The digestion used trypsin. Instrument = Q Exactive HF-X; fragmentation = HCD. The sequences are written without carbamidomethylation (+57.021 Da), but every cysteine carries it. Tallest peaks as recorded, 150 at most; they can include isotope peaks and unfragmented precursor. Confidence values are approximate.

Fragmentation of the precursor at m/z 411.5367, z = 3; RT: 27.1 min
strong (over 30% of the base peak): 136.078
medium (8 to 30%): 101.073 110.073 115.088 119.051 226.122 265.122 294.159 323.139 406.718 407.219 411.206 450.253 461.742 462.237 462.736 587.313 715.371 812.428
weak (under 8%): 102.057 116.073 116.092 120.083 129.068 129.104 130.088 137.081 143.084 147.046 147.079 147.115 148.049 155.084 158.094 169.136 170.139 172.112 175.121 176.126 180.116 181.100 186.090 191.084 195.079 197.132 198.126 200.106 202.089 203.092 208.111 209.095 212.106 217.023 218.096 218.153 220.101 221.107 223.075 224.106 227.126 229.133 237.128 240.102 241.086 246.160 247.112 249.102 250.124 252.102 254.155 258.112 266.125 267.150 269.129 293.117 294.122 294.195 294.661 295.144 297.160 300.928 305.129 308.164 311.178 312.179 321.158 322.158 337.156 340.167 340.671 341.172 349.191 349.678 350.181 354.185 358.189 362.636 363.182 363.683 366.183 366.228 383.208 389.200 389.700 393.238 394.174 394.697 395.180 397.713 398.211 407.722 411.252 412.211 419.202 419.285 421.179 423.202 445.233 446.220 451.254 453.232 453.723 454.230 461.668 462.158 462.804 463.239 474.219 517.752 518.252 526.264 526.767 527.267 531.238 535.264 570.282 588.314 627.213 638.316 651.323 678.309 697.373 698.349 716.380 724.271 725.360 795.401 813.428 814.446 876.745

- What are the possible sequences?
  YEQPQHGFAR
Estimated confidence: 0.99

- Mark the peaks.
  175.121 -> y1; 246.160 -> y2; 450.253 -> y4; 587.313 -> y5; 294.159 -> y5^2; 715.371 -> y6; 358.189 -> y6^2; 812.428 -> y7; 406.718 -> y7^2; 293.117 -> b2; 421.179 -> b3; 158.094 -> y1-NH3; 229.133 -> y2-NH3; 570.282 -> y5-NH3; 698.349 -> y6-NH3; 349.678 -> y6-NH3^2; 795.401 -> y7-NH3; 462.237 -> y8-NH3^2; 526.264 -> y9-H2O^2; 265.122 -> a2; 198.126 -> internal-QP-CO; 226.122 -> internal-QP; 240.102 -> internal-EQ-H2O; 258.112 -> internal-EQ; 354.185 -> internal-QPQ; 363.182 -> internal-PQH; 638.316 -> internal-PQHGFA; 101.073 -> Q immonium; 102.057 -> E immonium; 110.073 -> H immonium; 120.083 -> F immonium; 136.078 -> Y immonium; 137.081 -> Y immonium iso1; 176.126 -> y1 iso1; 227.126 -> internal-QP iso1; 266.125 -> a2 iso1; 294.122 -> b2 iso1; 294.661 -> y5^2 iso1; 350.181 -> y6-NH3^2 iso1; 407.219 -> y7^2 iso1; 407.722 -> y7^2 iso2; 451.254 -> y4 iso1; 462.736 -> y8-NH3^2 iso1; 463.239 -> y8-NH3^2 iso2; 526.767 -> y9-H2O^2 iso1; 527.267 -> y9-H2O^2 iso2; 588.314 -> y5 iso1; 716.380 -> y6 iso1; 813.428 -> y7 iso1

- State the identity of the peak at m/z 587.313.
  The peak at m/z 587.313 is assigned to y5, which represents the last 5 residues (HGFAR), charge 1+.

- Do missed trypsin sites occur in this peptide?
  The peptide contains none.

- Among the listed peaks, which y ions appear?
  y1, y2, y4, y5, y6 and y7.

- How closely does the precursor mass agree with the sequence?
  Since the calculated m/z is 411.5317, the error works out to +12.0 ppm.